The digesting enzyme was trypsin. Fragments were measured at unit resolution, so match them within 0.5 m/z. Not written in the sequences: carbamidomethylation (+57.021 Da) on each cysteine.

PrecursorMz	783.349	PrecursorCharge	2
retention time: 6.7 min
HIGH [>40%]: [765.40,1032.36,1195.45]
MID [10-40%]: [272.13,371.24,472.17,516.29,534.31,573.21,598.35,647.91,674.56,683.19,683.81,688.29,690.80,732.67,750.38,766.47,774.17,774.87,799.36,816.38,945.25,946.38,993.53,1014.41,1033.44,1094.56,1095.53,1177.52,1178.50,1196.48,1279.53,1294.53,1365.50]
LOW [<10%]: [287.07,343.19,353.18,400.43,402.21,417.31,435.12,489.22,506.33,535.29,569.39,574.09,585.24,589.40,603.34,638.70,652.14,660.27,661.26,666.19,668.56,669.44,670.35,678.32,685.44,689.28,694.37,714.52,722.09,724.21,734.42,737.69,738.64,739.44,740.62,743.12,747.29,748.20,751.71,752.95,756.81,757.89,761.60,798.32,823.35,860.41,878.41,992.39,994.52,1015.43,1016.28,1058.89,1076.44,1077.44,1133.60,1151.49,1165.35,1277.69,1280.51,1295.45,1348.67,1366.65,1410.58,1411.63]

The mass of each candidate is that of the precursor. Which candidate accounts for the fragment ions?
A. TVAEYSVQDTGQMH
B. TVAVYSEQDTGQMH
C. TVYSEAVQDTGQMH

Answer: B

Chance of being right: 99%
Peaks accounted for: 272.13 [b(3)], 287.07 [y(2)], 343.19 [a(4)], 353.18 [b(4)-H2O], 371.24 [b(4)], 472.17 [y(4)], 506.33 [a(5)], 516.29 [b(5)-H2O], 534.31 [b(5)], 535.29 [b(5) isotope], 573.21 [y(5)], 574.09 [y(5) isotope], 598.35 [y(10) 2+], 603.34 [b(6)-H2O], 647.91 [y(11) 2+], 683.19 [y(12) 2+], 688.29 [y(6)], 689.28 [y(6) isotope], 750.38 [b(7)], 774.17 [p-H2O 2+], 798.32 [y(7)-H2O], 799.36 [y(7)-NH3], 816.38 [y(7)], 860.41 [b(8)-H2O], 878.41 [b(8)], 945.25 [y(8)], 946.38 [y(8) isotope], 993.53 [b(9)], 994.52 [b(9) isotope], 1014.41 [y(9)-H2O], 1032.36 [y(9)], 1033.44 [y(9) isotope], 1076.44 [b(10)-H2O], 1077.44 [b(10)-NH3], 1094.56 [b(10)], 1095.53 [b(10) isotope], 1151.49 [b(11)], 1177.52 [y(10)-H2O], 1178.50 [y(10)-NH3], 1195.45 [y(10)], 1196.48 [y(10) isotope], 1279.53 [b(12)], 1280.51 [b(12) isotope], 1294.53 [y(11)], 1295.45 [y(11) isotope], 1365.50 [y(12)], 1366.65 [y(12) isotope], 1410.58 [b(13)], 1411.63 [b(13) isotope]